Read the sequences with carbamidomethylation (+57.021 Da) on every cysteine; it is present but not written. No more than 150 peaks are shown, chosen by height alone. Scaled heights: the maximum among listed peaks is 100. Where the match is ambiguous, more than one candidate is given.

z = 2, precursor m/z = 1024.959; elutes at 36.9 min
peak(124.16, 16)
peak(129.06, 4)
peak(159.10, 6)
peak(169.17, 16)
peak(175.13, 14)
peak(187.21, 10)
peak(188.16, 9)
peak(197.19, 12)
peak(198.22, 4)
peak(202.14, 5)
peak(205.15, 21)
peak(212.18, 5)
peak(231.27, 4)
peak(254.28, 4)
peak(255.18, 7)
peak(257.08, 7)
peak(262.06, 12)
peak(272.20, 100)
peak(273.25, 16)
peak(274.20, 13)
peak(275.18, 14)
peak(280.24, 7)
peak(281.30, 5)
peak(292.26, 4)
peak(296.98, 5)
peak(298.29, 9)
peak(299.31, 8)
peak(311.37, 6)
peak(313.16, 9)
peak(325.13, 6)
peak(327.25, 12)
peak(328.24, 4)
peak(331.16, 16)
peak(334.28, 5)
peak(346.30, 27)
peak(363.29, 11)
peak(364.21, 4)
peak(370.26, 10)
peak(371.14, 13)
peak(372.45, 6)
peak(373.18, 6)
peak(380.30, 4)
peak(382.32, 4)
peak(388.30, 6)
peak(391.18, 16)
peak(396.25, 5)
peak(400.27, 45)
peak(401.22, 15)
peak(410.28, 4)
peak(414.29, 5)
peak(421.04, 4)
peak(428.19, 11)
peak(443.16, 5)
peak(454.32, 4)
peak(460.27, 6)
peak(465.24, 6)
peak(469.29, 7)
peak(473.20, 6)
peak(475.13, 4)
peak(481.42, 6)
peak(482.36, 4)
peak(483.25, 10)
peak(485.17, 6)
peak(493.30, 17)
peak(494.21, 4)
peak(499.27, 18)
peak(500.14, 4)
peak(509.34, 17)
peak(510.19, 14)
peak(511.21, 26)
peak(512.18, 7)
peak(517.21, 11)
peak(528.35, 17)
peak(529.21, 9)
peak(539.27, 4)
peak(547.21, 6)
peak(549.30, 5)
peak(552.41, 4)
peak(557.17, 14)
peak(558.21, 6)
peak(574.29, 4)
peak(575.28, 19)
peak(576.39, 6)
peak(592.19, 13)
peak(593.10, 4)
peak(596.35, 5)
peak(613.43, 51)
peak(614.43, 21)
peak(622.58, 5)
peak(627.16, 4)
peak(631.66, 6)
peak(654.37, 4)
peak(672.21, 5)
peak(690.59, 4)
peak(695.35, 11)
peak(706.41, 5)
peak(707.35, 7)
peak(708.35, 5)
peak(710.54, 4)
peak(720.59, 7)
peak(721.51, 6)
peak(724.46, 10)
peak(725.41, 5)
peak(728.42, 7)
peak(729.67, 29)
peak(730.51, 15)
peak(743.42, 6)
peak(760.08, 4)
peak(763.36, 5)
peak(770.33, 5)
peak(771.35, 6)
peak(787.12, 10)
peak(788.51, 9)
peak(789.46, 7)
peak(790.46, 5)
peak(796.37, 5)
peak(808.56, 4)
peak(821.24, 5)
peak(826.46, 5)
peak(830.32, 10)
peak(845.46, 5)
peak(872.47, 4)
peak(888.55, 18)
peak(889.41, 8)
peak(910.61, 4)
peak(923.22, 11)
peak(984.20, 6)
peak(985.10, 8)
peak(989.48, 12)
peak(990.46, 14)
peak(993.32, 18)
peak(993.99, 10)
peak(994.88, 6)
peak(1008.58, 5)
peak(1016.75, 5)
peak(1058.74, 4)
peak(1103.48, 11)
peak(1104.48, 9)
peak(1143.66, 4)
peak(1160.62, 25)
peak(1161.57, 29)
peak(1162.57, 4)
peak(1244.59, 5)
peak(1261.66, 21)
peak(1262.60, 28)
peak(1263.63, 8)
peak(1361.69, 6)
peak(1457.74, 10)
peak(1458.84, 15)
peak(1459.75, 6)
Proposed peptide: GM(+15.99)GESNPVTGNTCDNVKPR
ID confidence: 0.99
Modifications: oxidation on M2 | Order not fixed by the main ion series: G1-M2, S5-N6, P7-V8
Fragment ions: 175.13 (y1), 205.15 (b2), 254.28 (y2-H2O), 255.18 (y2-NH3), 262.06 (b3), 272.20 (y2), 373.18 (b4-H2O), 382.32 (y3-H2O), 391.18 (b4), 400.27 (y3), 401.22 (y3 M+1), 460.27 (b5-H2O), 481.42 (y4-H2O), 499.27 (y4), 500.14 (y4 M+1), 574.29 (b6-H2O), 575.28 (b6-NH3), 576.39 (b6-NH3 M+1), 592.19 (b6), 593.10 (b6 M+1), 613.43 (y5), 614.43 (y5 M+1), 672.21 (b7-NH3), 710.54 (y6-H2O), 728.42 (y6), 729.67 (y13 2+), 770.33 (b8-H2O), 771.35 (b8-NH3), 788.51 (b8), 872.47 (b9-NH3), 888.55 (y7), 923.22 (y17 2+), 989.48 (y8), 1103.48 (y9), 1104.48 (y9 M+1), 1160.62 (y10), 1161.57 (b12), 1162.57 (b12 M+1), 1244.59 (y11-NH3), 1261.66 (y11), 1457.74 (y13)

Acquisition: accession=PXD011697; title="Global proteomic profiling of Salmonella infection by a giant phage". Source organism: Salmonella phage SPN3US. Recorded for this sample: material: cells; medium: M9CA medium with glucose. Peptides were generated by digestion with trypsin. Data acquired on Orbitrap Fusion Lumos. Low-resolution MS/MS; allow 0.5 m/z on fragment masses.